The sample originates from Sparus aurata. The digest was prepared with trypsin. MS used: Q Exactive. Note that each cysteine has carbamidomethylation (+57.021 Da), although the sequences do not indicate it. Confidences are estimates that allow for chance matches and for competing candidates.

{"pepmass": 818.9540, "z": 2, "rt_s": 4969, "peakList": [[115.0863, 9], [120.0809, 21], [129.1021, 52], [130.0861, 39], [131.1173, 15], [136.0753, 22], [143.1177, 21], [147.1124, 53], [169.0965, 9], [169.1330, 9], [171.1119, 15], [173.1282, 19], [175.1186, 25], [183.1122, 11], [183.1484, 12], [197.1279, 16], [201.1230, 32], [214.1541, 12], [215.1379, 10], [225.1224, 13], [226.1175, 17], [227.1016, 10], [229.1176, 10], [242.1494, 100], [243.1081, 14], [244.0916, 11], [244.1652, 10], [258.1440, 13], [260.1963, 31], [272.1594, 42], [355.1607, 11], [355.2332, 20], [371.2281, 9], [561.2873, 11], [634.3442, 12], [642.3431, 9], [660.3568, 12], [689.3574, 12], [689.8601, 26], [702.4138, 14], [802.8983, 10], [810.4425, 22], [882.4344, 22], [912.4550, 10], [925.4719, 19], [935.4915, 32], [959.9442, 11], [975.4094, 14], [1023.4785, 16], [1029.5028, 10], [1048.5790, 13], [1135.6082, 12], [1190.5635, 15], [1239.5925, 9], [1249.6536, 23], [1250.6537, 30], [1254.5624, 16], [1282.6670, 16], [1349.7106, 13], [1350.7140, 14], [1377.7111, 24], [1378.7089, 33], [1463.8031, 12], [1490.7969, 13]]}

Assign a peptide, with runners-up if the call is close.
IQIPRPDDLSNQIK
Probability: 99%

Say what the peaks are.
| m/z | ion |
|---|---|
| 129.1021 | y1-H2O |
| 130.0861 | y1-NH3 |
| 147.1124 | y1 |
| 173.1282 | internal-LS-CO |
| 183.1122 | internal-LS-H2O |
| 201.1230 | internal-LS |
| 214.1541 | a2 |
| 225.1224 | b2-NH3 |
| 229.1176 | internal-DL |
| 242.1494 | b2 |
| 243.1081 | internal-NQ |
| 260.1963 | y2 |
| 355.2332 | b3 |
| 371.2281 | y3-NH3 |
| 689.3574 | b12(2+) |
| 702.4138 | y6 |
| 810.4425 | precursor-NH3(2+) |
| 935.4915 | b8 |
| 1048.5790 | b9 |
| 1135.6082 | b10 |
| 1249.6536 | b11 |
| 1250.6537 | b11 isotope |
| 1282.6670 | y11 |
| 1349.7106 | a12 |
| 1350.7140 | a12 isotope |
| 1377.7111 | b12 |
| 1378.7089 | b12 isotope |
| 1490.7969 | b13 |